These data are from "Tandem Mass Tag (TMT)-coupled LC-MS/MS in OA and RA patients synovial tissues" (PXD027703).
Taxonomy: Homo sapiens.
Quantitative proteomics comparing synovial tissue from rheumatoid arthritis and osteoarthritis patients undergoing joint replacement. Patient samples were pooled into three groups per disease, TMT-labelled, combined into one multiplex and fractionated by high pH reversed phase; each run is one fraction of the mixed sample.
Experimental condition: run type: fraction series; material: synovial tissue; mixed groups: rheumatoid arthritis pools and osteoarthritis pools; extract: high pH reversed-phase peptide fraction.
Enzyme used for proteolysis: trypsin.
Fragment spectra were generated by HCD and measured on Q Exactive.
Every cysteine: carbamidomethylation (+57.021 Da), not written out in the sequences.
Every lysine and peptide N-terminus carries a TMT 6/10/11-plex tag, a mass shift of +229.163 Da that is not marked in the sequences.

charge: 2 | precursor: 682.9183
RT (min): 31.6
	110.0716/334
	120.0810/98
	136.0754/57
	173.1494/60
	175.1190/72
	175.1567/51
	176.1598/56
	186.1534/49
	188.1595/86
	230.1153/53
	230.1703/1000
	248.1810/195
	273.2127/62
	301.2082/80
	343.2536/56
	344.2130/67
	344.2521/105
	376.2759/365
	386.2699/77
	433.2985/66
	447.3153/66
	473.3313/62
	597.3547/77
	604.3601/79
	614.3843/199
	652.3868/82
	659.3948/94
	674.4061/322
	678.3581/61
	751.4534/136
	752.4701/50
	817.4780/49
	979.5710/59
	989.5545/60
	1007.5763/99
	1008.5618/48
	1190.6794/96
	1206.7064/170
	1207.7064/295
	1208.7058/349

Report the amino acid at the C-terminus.
K (lysine).

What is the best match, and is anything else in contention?
  RLDVFEK, 0.95

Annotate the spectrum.
immonium F = 120.0810 | cleaved tag = 230.1703 | y1 = 376.2759 | b1 = 386.2699 | b3-NH3 = 597.3547 | b3 = 614.3843 | y3 = 652.3868 | precursor-NH3++ = 674.4061 | y4 = 751.4534 | y6 = 979.5710 | b6 = 989.5545

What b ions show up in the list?
b1, b3 and b6.